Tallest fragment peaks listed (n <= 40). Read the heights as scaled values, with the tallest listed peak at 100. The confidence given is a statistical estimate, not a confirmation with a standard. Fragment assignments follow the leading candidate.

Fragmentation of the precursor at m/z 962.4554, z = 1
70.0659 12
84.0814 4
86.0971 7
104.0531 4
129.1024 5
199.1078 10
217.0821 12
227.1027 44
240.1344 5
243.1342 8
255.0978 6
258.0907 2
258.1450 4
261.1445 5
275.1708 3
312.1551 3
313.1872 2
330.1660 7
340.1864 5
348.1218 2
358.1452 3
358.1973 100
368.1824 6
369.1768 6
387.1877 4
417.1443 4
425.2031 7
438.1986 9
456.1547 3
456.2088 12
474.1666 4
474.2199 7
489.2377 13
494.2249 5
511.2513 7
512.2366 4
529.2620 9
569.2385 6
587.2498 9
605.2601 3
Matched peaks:
261.1445  y(2) +EL
358.1973  y(3) +P
489.2377  y(4) +M
217.0821  b(2) +SE
330.1660  b(3) +L
387.1877  b(4) +G
474.2199  b(5) +S
605.2601  b(6) +M
243.1342  y(2)-H2O
340.1864  y(3)-H2O
369.1768  b(4)-H2O
456.2088  b(5)-H2O
587.2498  b(6)-H2O
199.1078  int PE-CO
227.1027  int PE
240.1344  int LGS-H2O
258.1450  int LGS
358.1452  int MPE
70.0659  imm P
86.0971  imm L/I
104.0531  imm M
Ranked matches:
* SELGSMPEL, confident
Modified residues: none
Bond coverage: 6 of 8
Organism: Homo sapiens
Observed mass: 961.448 Da
Order taken from the database: S1-E2, E8-L9

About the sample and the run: Sample species: Homo sapiens. HLA-I complexes immunoprecipitated with cross-linked W6/32 antibody from 10^8 cells, C18 desalting, iRT spike-in; Easy-nLC 1200 with 450 mm C18 column, 120 min gradient, Q Exactive HF-X, DDA Top20 and DIA. Experimental condition: strain: HAP1; material: cultured cells; extract: HLA class I immunopeptides (W6/32 immunoprecipitation). The peptides were analyzed without enzymatic digestion. Fragmentation: HCD.